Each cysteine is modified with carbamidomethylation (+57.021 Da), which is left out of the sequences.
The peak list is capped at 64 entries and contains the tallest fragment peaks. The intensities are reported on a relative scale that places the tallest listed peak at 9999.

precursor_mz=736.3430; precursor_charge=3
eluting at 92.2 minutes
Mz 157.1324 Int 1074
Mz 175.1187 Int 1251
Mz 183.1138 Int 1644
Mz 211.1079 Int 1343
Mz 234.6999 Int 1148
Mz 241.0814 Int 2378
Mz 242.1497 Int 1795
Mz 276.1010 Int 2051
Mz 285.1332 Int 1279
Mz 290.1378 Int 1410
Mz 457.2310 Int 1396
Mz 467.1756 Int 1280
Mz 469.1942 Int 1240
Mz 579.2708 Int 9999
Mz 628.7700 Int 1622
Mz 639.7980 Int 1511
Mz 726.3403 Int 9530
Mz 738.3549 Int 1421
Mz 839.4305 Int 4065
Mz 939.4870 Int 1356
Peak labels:
| m/z | ion |
|---|---|
| 175.1187 | y1 +R |
| 579.2708 | y4 +PFC |
| 290.1378 | y4²⁺ |
| 726.3403 | y5 +F |
| 839.4305 | y6 +L |
| 211.1079 | b2 +(-17.03)-QV |
| 469.1942 | b4 +EE |
| 183.1138 | a2 |
Proposed sequence: (-17.03)-QVEEQSAAANEEVLFPFCR (90%)
PTMs: cyclisation to pyroglutamate on the N-terminus
Monoisotopic mass: 2206.0001 Da
Precursor error: +3.2 ppm
Bond coverage: 6 of 18
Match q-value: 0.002
Species: Homo sapiens
Residues the ladder does not order: Q1-V2, Q5-V13, P16-C18

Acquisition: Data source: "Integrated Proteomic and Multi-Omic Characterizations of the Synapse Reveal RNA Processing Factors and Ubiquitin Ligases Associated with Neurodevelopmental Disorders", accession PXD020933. Species listed for the study: Homo sapiens and Mus musculus. The study maps the composition of the excitatory synapse by proteomics of postsynaptic density (PSD) preparations from human iPSC-derived induced neurons and third-trimester fetal human cortex. It also maps the interactors of the neurodevelopmental disorder proteins CUL3 and DDX3X by immunoprecipitation from adult mouse cortex, with IgG as control. Sample details: strain: hiPSC-derived induced neurons; material: induced neurons; time: 3 weeks; extract: postsynaptic density fraction. The digest was prepared with trypsin. These are HCD spectra acquired on Q Exactive.